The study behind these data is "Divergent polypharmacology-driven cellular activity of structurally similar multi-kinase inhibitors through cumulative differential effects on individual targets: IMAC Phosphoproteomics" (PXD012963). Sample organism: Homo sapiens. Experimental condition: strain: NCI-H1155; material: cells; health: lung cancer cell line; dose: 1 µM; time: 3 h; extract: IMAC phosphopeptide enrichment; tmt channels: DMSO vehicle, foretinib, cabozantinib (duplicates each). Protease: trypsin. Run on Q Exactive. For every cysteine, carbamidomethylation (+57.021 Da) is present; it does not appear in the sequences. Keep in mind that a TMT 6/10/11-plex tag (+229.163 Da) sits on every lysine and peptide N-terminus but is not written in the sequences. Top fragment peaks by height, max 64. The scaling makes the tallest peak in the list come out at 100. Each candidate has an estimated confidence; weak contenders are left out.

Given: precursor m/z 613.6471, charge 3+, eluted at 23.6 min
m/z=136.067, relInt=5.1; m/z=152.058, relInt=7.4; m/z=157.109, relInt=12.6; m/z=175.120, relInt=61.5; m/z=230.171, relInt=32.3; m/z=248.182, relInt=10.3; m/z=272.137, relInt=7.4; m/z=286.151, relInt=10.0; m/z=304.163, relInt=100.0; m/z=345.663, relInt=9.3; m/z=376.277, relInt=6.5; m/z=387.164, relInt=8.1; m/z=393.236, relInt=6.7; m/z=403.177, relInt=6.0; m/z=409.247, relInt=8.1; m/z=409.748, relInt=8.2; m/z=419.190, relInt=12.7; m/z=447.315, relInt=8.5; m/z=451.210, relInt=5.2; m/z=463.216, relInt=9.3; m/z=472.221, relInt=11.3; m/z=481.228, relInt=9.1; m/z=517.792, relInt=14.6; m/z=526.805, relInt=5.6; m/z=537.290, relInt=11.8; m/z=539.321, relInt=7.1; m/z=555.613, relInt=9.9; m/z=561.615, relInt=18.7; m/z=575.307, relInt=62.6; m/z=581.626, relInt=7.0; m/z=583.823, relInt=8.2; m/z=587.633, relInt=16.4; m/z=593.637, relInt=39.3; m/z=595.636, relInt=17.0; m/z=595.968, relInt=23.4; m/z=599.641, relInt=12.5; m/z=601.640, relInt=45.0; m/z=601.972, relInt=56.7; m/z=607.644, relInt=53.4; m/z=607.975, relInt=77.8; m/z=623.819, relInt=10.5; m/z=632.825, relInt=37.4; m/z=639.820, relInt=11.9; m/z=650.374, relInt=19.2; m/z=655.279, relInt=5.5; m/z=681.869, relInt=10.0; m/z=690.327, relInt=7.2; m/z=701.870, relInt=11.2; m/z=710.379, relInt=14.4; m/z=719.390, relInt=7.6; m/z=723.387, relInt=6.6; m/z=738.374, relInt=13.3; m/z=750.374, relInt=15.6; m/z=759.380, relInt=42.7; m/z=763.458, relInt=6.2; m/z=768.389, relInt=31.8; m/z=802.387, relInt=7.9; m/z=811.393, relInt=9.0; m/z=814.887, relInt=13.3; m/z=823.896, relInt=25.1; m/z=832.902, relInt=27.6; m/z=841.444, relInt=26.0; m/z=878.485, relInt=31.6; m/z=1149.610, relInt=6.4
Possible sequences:
* YGSIIDRDDRDER (confidence 0.99)
Modified residues: only the fixed ones
Molecular formula: C73[13C]4H124N23[15N]O28
Theoretical neutral mass: 1837.9121 Da
Precursor mass error: +4.0 ppm
Backbone bonds with an ion: 11 of 12
Residues whose order the peaks leave open: G2-S3
Ions assigned: y1-18 = 157.109, y1 = 175.120, whole tag = 230.171, internal DR = 272.137, y2-18 = 286.151, y2 = 304.163, y5(2+) = 345.663, internal DRD = 387.164, b1 = 393.236, y6(2+) = 403.177, y3 = 419.190, y7-18(2+) = 472.221, y7(2+) = 481.228, b3 = 537.290, b8(2+) = 575.307, p-18(3+) = 607.644, p-17(3+) = 607.975, b9-18(2+) = 623.819, b9(2+) = 632.825, b4 = 650.374, b10-18(2+) = 701.870, b11-18(2+) = 759.380, b5 = 763.458, b11(2+) = 768.389, b6 = 878.485, b8 = 1149.610